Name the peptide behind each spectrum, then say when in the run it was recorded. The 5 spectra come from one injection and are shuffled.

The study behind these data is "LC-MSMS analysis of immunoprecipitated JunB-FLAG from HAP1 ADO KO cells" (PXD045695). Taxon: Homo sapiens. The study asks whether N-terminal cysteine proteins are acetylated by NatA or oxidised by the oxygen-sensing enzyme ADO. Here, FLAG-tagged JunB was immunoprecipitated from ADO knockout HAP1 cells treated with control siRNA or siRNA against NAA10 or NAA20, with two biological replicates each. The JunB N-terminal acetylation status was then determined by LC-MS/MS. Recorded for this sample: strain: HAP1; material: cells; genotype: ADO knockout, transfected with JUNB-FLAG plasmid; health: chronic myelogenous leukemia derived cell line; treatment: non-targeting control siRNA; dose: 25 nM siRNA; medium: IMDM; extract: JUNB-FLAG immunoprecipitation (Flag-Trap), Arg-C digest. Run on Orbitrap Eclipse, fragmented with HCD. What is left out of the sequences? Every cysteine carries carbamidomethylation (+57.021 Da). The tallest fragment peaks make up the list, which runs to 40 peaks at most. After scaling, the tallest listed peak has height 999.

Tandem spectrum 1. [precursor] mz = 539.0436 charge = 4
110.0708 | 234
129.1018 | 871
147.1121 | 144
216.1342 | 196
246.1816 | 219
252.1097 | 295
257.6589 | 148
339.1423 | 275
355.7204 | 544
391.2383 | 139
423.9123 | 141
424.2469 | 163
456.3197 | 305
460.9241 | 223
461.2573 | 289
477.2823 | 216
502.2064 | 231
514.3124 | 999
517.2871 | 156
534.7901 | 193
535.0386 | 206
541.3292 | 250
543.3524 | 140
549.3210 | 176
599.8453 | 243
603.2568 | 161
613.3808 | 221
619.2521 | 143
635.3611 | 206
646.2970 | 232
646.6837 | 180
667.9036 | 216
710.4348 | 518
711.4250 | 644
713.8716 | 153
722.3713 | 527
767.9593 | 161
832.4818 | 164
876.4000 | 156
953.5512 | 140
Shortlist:
1. SKENCISGPVKATAPVGGPKR (confidence 0.99)
Annotated peaks: [(216.13, "b2"), (257.66, "y5++"), (355.72, "y7++"), (391.24, "y8++"), (477.28, "y10++"), (514.31, "y5"), (517.29, "y20++++"), (534.79, "precursor-NH3++++"), (535.04, "precursor-NH3++++ iso1"), (541.33, "y11++"), (613.38, "y6"), (619.25, "b5"), (646.68, "y19+++"), (667.90, "y14++"), (710.43, "y7"), (711.43, "y15++"), (722.37, "b14++"), (767.96, "y16++"), (876.40, "b8"), (953.55, "y10")]
Elution time: 20.7 minutes

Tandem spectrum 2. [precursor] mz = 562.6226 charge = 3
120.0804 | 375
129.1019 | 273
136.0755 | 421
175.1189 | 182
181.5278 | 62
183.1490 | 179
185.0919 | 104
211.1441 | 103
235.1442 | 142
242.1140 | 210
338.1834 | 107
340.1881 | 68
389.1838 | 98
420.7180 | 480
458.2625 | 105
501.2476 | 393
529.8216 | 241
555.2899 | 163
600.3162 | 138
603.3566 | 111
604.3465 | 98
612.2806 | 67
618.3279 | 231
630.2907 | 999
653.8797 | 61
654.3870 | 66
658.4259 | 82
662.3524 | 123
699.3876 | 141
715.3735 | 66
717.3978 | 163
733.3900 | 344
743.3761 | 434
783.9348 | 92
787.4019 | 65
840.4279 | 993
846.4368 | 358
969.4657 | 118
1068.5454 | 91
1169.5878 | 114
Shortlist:
1. (+42.01)-AAGFKTVEPLEYYR (confidence 0.99)
Annotated peaks: [(120.08, "immonium F"), (136.08, "immonium Y"), (175.12, "y1"), (183.15, "PL-CO internal"), (185.09, "b2"), (211.14, "PL internal"), (242.11, "b3"), (338.18, "y2"), (340.19, "EPL internal"), (389.18, "b4"), (420.72, "y6++"), (458.26, "KTVE internal"), (501.25, "y3"), (600.32, "b6-H2O"), (612.28, "y4-H2O"), (618.33, "b6"), (630.29, "y4"), (699.39, "b7-H2O"), (717.40, "b7"), (743.38, "y5"), (840.43, "y6"), (846.44, "b8"), (969.47, "y7"), (1068.55, "y8"), (1169.59, "y9")]
Elution time: 59.3 minutes

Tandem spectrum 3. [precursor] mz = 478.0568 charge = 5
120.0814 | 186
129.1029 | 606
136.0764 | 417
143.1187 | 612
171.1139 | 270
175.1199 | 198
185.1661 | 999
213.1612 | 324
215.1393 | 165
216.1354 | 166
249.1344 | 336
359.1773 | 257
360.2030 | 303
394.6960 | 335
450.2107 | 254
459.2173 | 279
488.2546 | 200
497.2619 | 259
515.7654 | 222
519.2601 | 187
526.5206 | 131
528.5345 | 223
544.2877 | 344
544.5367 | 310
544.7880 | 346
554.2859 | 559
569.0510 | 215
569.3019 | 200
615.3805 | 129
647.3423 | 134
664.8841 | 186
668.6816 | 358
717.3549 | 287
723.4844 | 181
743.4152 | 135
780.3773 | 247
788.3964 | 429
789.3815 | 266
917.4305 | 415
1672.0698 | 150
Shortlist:
1. LVAVSKTKPADM(+15.99)VIEAYGHGQR (confidence 0.99)
Annotated peaks: [(136.08, "immonium Y"), (143.12, "VA-CO internal"), (171.11, "VA internal"), (175.12, "y1"), (185.17, "a2"), (213.16, "b2"), (216.14, "SK internal"), (249.13, "y4++"), (359.18, "y6++"), (360.20, "y3"), (394.70, "y7++"), (450.21, "y8-H2O++"), (459.22, "y8++"), (497.26, "y4"), (515.77, "y9++"), (554.29, "y5"), (668.68, "y18+++"), (717.35, "y6"), (780.38, "y14++"), (788.40, "y7"), (917.43, "y8")]
Elution time: 37.7 minutes

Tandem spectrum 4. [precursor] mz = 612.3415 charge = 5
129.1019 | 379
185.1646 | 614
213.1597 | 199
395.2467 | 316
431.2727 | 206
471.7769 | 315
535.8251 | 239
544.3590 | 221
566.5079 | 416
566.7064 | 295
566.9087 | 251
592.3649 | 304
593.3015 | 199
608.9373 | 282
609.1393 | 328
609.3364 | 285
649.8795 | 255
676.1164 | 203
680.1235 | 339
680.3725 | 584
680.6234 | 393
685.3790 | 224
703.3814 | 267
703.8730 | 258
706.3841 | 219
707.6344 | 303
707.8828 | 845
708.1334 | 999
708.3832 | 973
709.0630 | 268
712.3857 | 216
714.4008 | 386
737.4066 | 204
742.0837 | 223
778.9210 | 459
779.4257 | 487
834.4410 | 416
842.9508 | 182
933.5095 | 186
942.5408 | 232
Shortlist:
1. LVQHDLQVAKQLQEEDLKAQAQLQKR (confidence 0.99)
Annotated peaks: [(185.16, "a2"), (213.16, "b2"), (395.25, "y10+++"), (431.27, "y3"), (471.78, "y8++"), (535.83, "y9++"), (544.36, "y4"), (592.36, "y10++"), (593.30, "b5"), (608.94, "precursor-NH3^5"), (609.14, "precursor-NH3^5 iso1"), (609.34, "precursor-NH3^5 iso2"), (649.88, "y11++"), (685.38, "y17+++"), (706.38, "b6"), (709.06, "y18+++"), (714.40, "y12++"), (742.08, "y19+++"), (778.92, "y13++"), (779.43, "y13++ iso1"), (834.44, "b7"), (842.95, "y14++"), (933.51, "b8"), (942.54, "y8")]
Elution time: 42.4 minutes

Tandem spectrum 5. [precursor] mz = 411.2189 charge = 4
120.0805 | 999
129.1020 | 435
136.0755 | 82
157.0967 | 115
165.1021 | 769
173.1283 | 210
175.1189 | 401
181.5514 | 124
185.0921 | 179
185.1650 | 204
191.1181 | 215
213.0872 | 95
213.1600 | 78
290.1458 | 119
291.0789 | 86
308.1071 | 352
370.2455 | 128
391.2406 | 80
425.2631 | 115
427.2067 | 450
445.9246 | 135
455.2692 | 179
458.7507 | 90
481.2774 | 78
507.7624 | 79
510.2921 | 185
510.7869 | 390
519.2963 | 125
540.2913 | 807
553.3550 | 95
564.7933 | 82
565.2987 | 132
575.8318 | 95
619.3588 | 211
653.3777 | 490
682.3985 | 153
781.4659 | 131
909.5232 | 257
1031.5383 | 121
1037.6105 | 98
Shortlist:
1. FCPSIQGAKIIHDR (confidence 0.99)
Annotated peaks: [(120.08, "immonium F"), (157.10, "PS-CO internal"), (175.12, "y1"), (185.09, "PS internal"), (290.15, "y2"), (308.11, "b2"), (370.25, "GAKI internal"), (391.24, "y6++"), (427.21, "y3"), (455.27, "y8++"), (510.29, "y9-H2O++"), (510.79, "y9-NH3++"), (519.30, "y9++"), (540.29, "y4"), (575.83, "y10++"), (619.36, "y11++"), (653.38, "y5"), (781.47, "y6"), (909.52, "y8")]
Elution time: 32.6 minutes